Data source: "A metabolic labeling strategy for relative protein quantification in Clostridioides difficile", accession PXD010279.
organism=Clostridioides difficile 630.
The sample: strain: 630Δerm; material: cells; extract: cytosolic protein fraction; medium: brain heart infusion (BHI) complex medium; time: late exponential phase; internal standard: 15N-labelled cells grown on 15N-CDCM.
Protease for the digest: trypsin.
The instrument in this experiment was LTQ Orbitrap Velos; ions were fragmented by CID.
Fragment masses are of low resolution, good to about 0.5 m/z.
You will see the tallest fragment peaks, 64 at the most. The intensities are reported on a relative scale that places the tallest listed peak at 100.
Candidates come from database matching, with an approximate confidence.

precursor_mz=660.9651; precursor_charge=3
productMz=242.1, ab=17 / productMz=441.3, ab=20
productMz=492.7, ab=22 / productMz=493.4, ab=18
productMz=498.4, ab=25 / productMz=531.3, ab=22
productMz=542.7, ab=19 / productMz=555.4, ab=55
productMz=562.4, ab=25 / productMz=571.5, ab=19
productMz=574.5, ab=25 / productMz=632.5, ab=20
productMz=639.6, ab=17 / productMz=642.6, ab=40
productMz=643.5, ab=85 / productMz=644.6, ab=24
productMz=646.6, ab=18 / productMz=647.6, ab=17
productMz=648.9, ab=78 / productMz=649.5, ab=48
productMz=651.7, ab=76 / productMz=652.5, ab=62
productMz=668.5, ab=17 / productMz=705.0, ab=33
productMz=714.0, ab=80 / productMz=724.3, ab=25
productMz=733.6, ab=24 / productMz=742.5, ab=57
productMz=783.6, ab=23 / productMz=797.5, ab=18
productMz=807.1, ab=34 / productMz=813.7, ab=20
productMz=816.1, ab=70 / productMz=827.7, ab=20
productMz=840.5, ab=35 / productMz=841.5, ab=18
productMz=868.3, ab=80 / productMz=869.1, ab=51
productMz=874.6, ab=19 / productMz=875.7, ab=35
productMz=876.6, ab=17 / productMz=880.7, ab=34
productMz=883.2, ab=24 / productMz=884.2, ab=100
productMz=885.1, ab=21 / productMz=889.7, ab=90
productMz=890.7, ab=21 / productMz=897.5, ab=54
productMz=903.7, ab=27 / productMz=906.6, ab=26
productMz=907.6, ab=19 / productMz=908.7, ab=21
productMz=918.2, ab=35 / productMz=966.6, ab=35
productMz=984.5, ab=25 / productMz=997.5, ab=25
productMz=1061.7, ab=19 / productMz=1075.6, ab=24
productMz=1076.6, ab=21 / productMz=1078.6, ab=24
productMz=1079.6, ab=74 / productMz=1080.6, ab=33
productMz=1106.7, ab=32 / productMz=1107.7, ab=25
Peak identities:
  889.7 b_17²⁺
  714.0 b_14²⁺
  868.3 b_8
  816.1 b_16²⁺
  742.5 b_15²⁺
  555.4 y_5
  897.5 y_9
  840.5 y_8
  918.2 b_18²⁺
  498.4 y_4
  562.4 b_11-H2O²⁺
  984.5 y_10
  997.5 b_9
  783.6 y_7
  492.7 y_10²⁺
  542.7 b_10²⁺
  571.5 b_11²⁺
  797.5 b_7
  841.5 y_8 isotope
  668.5 y_6
Hits: {"KYSEDSSAESGGDLGFFGK": "99%"}
PTMs: none; Elemental formula: C86H125N21O33; Calculated mass: 1979.8749 Da; Precursor error: -0.7 ppm; Matched intensity: 35%; Bonds covered: 12 of 18; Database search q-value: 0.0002; Protein's organism: Clostridioides difficile